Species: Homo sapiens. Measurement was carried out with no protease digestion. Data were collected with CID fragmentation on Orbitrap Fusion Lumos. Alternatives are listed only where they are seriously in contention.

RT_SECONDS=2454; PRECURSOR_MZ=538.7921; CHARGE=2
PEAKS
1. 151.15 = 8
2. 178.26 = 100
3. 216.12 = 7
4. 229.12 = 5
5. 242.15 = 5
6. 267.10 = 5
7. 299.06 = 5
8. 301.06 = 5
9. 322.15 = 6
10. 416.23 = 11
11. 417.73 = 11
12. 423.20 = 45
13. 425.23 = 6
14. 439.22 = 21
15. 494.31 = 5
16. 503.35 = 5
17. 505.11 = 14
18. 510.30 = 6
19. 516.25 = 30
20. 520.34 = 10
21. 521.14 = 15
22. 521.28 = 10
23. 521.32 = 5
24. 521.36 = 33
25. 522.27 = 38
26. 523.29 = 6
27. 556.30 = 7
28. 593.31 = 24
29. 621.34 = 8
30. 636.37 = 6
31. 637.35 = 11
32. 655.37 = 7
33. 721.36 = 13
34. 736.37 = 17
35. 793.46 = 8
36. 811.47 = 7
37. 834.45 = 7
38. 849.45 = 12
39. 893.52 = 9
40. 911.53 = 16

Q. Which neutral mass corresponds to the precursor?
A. M = (m/z − 1.00728) × 2 = 1075.570 Da.

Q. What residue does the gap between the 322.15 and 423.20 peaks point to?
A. The spacing comes out at 101.05. That corresponds to threonine (T), residue mass 101.05.

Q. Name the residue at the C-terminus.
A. Methionine, written M.

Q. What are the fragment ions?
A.
ion	m/z
y2	322.15
y7^2	417.73
y3	423.20
b5-18	523.29
y5	593.31
b6-18	636.37
b6-17	637.35
y6	721.36
y7	834.45
b8-18	893.52
b8	911.53

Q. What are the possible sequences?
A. EIIQGLTRM[Oxidation], 99%
Likely co-fragmented peptide: EVIDVVRTM[Oxidation] (2+, m/z 539.28): b2 229.12, y2 267.10, y4 522.27, b5 556.30, y5 621.34, b6 655.37, y6 736.37, b7 811.47, y7 849.45